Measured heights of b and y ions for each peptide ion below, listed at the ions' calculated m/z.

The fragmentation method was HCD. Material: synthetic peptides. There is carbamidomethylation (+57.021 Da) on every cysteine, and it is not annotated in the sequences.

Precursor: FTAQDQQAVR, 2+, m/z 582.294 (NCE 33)
(915.464 1.00) [y8+]
(716.369 0.74) [y6+]
(844.427 0.48) [y7+]
(601.342 0.34) [y5+]
(249.123 0.30) [b2+]
(175.119 0.22) [y1+]
(1016.512 0.16) [y9+]
(345.224 0.15) [y3+]
(473.283 0.14) [y4+]
(274.187 0.09) [y2+]
(422.717 0.09) [y7++]
(508.760 0.06) [y9++]
(458.236 0.05) [y8++]
(890.400 0.04) [b8+]
(448.219 0.03) [b4+]
(563.246 0.02) [b5+]

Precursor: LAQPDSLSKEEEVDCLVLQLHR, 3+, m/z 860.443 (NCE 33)
(666.405 1.00) [y5+]
(1134.070 0.79) [y19++]
(1134.575 0.75) [b20++]
(765.473 0.71) [y6+]
(1153.615 0.68) [y9+]
(553.320 0.55) [y4+]
(1038.588 0.48) [y8+]
(185.128 0.41) [b2+]
(175.119 0.40) [y1+]
(425.262 0.36) [y3+]
(313.187 0.34) [b3+]
(312.178 0.29) [y2+]
(1252.683 0.29) [y10+]
(878.557 0.25) [y7+]
(1510.768 0.25) [y12+]
(927.973 0.18) [y15++]
(1381.726 0.16) [y11+]
(1639.811 0.16) [y13+]
(1028.031 0.15) [y17++]
(884.457 0.10) [y14++]
(383.240 0.05) [y6++]
(1085.544 0.05) [y18++]
(1767.906 0.05) [y14+]
(851.385 0.04) [b15++]
(1854.938 0.04) [y15+]
(519.797 0.03) [y8++]

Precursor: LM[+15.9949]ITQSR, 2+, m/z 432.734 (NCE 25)
(604.341 1.00) [y5+]
(491.257 0.35) [y4+]
(261.127 0.28) [b2+]
(751.377 0.15) [y6+]
(376.192 0.14) [y6++]
(390.210 0.06) [y3+]
(374.211 0.05) [b3+]
(262.151 0.03) [y2+]

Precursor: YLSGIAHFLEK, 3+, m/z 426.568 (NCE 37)
(536.308 1.00) [y4+]
(147.113 0.96) [y1+]
(744.404 0.87) [y6+]
(673.367 0.66) [y5+]
(276.155 0.57) [y2+]
(389.239 0.52) [y3+]
(337.187 0.37) [y5++]
(372.706 0.31) [y6++]
(277.155 0.21) [b2+]
(914.509 0.15) [y8+]
(1001.541 0.15) [y9+]
(457.758 0.12) [y8++]
(429.248 0.10) [y7++]
(501.274 0.10) [y9++]
(857.488 0.07) [y7+]
(1002.541 0.06) [b9+]
(501.774 0.04) [b9++]

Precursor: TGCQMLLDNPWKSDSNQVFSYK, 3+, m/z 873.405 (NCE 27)
(1021.005 1.00) [y17++]
(1086.525 0.90) [y18++]
(964.463 0.70) [y16++]
(1174.537 0.55) [y10+]
(1087.505 0.52) [y9+]
(907.921 0.48) [y15++]
(793.386 0.41) [y13++]
(1150.554 0.40) [y19++]
(850.407 0.37) [y14++]
(319.107 0.36) [b3+]
(544.277 0.33) [y4+]
(397.208 0.29) [y3+]
(972.479 0.25) [y8+]
(1302.632 0.20) [y11+]
(447.166 0.19) [b4+]
(578.206 0.17) [b5+]
(1585.765 0.15) [y13+]
(159.076 0.14) [b2+]
(310.176 0.14) [y2+]
(651.820 0.13) [y11++]
(691.290 0.12) [b6+]
(147.113 0.10) [y1+]
(643.345 0.10) [y5+]
(771.404 0.08) [y6+]
(1230.570 0.07) [y20++]
(744.859 0.06) [y12++]
(1259.080 0.06) [y21++]
(1488.712 0.06) [y12+]
(804.374 0.05) [b7+]
(885.446 0.05) [y7+]
(919.401 0.05) [b8+]
(988.435 0.04) [b17++]
(1033.444 0.04) [b9+]
(1699.807 0.03) [y14+]

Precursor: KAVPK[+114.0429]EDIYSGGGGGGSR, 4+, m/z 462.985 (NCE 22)
(299.208 1.00) [b3+]
(376.194 0.81) [y4+]
(433.215 0.67) [y5+]
(217.111 0.53) [y5++]
(319.172 0.47) [y3+]
(245.622 0.37) [y6++]
(490.237 0.34) [y6+]
(188.601 0.28) [y4++]
(604.280 0.27) [y8+]
(274.133 0.26) [y7++]
(680.349 0.23) [b12++]
(547.258 0.21) [y7+]
(708.859 0.20) [b13++]
(691.312 0.18) [y9+]
(651.838 0.17) [b11++]
(262.151 0.16) [y2+]
(302.644 0.12) [y8++]
(427.691 0.12) [y10++]
(498.280 0.12) [b8++]
(623.327 0.12) [b10++]
(453.902 0.11) [b12+++]
(579.811 0.11) [b9++]
(737.370 0.10) [b14++]
(346.160 0.09) [y9++]
(441.738 0.07) [b7++]
(472.909 0.07) [b13+++]
(491.916 0.05) [b14+++]
(995.552 0.05) [b8+]
(175.119 0.04) [y1+]
(200.139 0.04) [b2+]
(396.261 0.04) [b4+]
(606.268 0.04) [y13++]
(882.468 0.04) [b7+]
(160.090 0.03) [y3++]
(384.224 0.03) [b6++]

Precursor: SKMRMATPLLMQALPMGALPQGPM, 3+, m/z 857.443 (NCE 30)
(529.244 1.00) [y5+]
(247.111 0.69) [y2+]
(730.383 0.42) [b13++]
(304.133 0.35) [y3+]
(998.480 0.26) [y10+]
(565.315 0.22) [b10++]
(786.925 0.20) [b14++]
(965.001 0.20) [b18++]
(694.864 0.17) [b12++]
(1572.842 0.17) [b14+]
(630.835 0.11) [b11++]
(1129.622 0.11) [b10+]
(806.401 0.10) [b7+]
(642.328 0.09) [y6+]
(1021.543 0.09) [b19++]
(1260.662 0.08) [b11+]
(508.773 0.07) [b9++]
(1134.098 0.07) [b21++]
(1162.609 0.07) [b22++]
(929.482 0.06) [b17++]
(1016.538 0.06) [b9+]
(835.451 0.04) [b15++]
(1459.758 0.04) [b13+]
(432.191 0.03) [y4+]
(150.058 0.02) [y1+]
(452.231 0.02) [b8++]

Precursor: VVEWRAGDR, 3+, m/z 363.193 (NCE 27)
(494.752 1.00) [y8++]
(380.696 0.89) [y6++]
(445.217 0.87) [y7++]
(175.119 0.50) [y1+]
(418.204 0.26) [y4+]
(347.167 0.09) [y3+]
(199.144 0.08) [b2+]
(287.656 0.04) [y5++]

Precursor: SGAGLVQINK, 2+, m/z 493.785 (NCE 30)
(601.367 1.00) [y5+]
(771.472 0.94) [y7+]
(145.061 0.67) [b2+]
(502.298 0.43) [y4+]
(261.156 0.38) [y2+]
(485.272 0.34) [b6+]
(374.240 0.32) [y3+]
(273.119 0.29) [b4+]
(216.098 0.27) [b3+]
(842.509 0.26) [y8+]
(386.203 0.22) [b5+]
(714.451 0.22) [y6+]
(147.113 0.13) [y1+]
(899.531 0.07) [y9+]
(421.758 0.06) [y8++]
(357.729 0.05) [y6++]
(613.330 0.05) [b7+]
(301.187 0.03) [y5++]
(726.414 0.03) [b8+]

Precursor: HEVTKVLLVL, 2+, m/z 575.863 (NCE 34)
(267.109 1.00) [b2+]
(404.240 0.86) [b7++]
(460.782 0.68) [b8++]
(694.388 0.51) [b6+]
(807.472 0.50) [b7+]
(231.170 0.47) [y2+]
(595.320 0.45) [b5+]
(366.177 0.42) [b3+]
(510.316 0.33) [b9++]
(920.556 0.26) [b8+]
(467.225 0.25) [b4+]
(347.698 0.22) [b6++]
(132.102 0.14) [y1+]
(884.618 0.05) [y8+]
(298.164 0.03) [b5++]
(344.254 0.03) [y3+]
(1013.661 0.03) [y9+]
(1019.625 0.03) [b9+]
(684.502 0.02) [y6+]
(785.549 0.02) [y7+]

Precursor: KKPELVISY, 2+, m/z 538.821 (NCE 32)
(269.113 1.00) [y2+]
(182.081 0.66) [y1+]
(695.445 0.57) [b6+]
(808.529 0.44) [b7+]
(257.197 0.18) [b2+]
(596.377 0.15) [b5+]
(895.561 0.12) [b8+]
(348.226 0.07) [b6++]
(382.197 0.05) [y3+]
(404.768 0.04) [b7++]
(448.284 0.03) [b8++]
(483.293 0.03) [b4+]
(820.445 0.02) [y7+]
(298.692 0.01) [b5++]
(948.540 0.01) [y8+]

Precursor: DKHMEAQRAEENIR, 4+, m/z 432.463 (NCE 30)
(543.786 1.00) [y9++]
(608.307 0.65) [y10++]
(508.268 0.32) [y8++]
(673.828 0.26) [y11++]
(381.188 0.22) [b3+]
(175.119 0.18) [y1+]
(402.246 0.18) [y3+]
(495.241 0.16) [y12+++]
(288.203 0.14) [y2+]
(531.289 0.11) [y4+]
(191.098 0.10) [b3++]
(321.139 0.09) [b5++]
(444.238 0.09) [y7++]
(598.777 0.09) [b10++]
(663.299 0.06) [b11++]
(244.129 0.05) [b2+]
(399.521 0.05) [b10+++]
(512.229 0.05) [b4+]
(731.368 0.05) [y6+]
(356.658 0.04) [b6++]
(537.939 0.04) [y13+++]
(720.320 0.04) [b12++]
(742.357 0.04) [y12++]
(442.535 0.03) [b11+++]
(660.331 0.03) [y5+]
(332.828 0.02) [b8+++]
(449.554 0.02) [y11+++]
(480.549 0.02) [b12+++]
(641.271 0.02) [b5+]

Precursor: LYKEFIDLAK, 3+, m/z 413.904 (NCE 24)
(563.811 1.00) [y9++]
(446.261 0.68) [y4+]
(482.279 0.48) [y8++]
(835.456 0.47) [y7+]
(681.361 0.25) [b5+]
(331.234 0.21) [y3+]
(218.150 0.20) [y2+]
(559.345 0.17) [y5+]
(147.113 0.16) [y1+]
(706.413 0.16) [y6+]
(909.472 0.06) [b7+]
(534.292 0.05) [b4+]
(277.155 0.04) [b2+]
(280.176 0.03) [y5++]
(341.184 0.03) [b5++]
(455.239 0.03) [b7++]
(963.551 0.03) [y8+]
(223.634 0.02) [y4++]
(794.445 0.01) [b6+]

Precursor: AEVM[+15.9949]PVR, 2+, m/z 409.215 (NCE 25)
(371.240 1.00) [y3+]
(617.344 0.84) [y5+]
(201.087 0.66) [b2+]
(518.276 0.62) [y4+]
(309.176 0.53) [y5++]
(300.155 0.16) [b3+]
(175.119 0.08) [y1+]
(259.641 0.08) [y4++]
(447.191 0.07) [b4+]
(746.387 0.05) [y6+]
(373.697 0.03) [y6++]
(274.187 0.01) [y2+]